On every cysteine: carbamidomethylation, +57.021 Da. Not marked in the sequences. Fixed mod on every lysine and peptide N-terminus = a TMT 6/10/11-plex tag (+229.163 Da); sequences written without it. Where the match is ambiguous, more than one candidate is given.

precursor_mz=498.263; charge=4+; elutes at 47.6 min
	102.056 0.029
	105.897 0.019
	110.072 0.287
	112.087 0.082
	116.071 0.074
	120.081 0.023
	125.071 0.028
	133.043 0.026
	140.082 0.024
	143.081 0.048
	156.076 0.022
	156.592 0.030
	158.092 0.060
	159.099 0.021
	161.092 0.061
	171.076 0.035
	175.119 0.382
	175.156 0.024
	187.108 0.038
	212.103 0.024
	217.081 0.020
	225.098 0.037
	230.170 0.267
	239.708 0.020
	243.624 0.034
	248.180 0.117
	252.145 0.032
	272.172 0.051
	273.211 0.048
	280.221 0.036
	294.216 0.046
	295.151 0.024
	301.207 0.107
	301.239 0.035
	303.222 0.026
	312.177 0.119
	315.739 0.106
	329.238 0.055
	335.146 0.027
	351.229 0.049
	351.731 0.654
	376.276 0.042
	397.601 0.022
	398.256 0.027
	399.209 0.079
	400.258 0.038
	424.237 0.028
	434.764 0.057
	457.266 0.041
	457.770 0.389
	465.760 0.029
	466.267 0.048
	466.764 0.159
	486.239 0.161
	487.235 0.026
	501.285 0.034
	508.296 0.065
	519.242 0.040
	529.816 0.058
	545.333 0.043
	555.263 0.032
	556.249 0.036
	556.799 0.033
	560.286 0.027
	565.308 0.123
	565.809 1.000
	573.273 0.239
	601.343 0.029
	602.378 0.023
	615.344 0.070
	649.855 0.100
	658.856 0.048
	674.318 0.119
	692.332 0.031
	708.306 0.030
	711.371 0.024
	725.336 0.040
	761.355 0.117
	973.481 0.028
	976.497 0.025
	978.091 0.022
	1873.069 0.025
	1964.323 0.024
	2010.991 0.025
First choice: KDPDTDVSTSSSHR (99%)
Elemental formula: C76[13C]8H138N22[15N]2O31
Theoretical neutral mass: 1989.0169 Da
Explained intensity: 67%
Bond coverage: 13 of 13
From protein: Corticosteroid-binding globulin (SERPINA6, A0A8C0MW95)
Location: 23-36
Species: Canis lupus
Specificity: one end was not made by the enzyme
Annotated peaks:
- y1, 175.119
- y2, 312.177
- y2²⁺, 156.592
- y3, 399.209
- y4, 486.239
- y4²⁺, 243.624
- y5, 573.273
- y6, 674.318
- y7, 761.355
- b1²⁺, 294.216
- b2²⁺, 351.731
- b3²⁺, 400.258
- b4²⁺, 457.770
- b5²⁺, 508.296
- b6²⁺, 565.809
- b7²⁺, 615.344
- b8²⁺, 658.856
- y1-NH3, 158.092
- y2-NH3, 295.151
- y5-H2O, 555.263
- y5-NH3, 556.249
- b6-H2O²⁺, 556.799
- b8-H2O²⁺, 649.855
- internal-VS, 187.108
- internal-DT, 217.081
- internal-SH, 225.098
- imm H, 110.072
- imm R-NH3, 112.087
- whole tag, 230.170

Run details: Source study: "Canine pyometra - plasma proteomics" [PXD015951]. The sample was obtained from Canis lupus familiaris. Sample conditions: material: blood plasma. Protein digestion was performed with trypsin. Instrument for these spectra: Q Exactive Plus.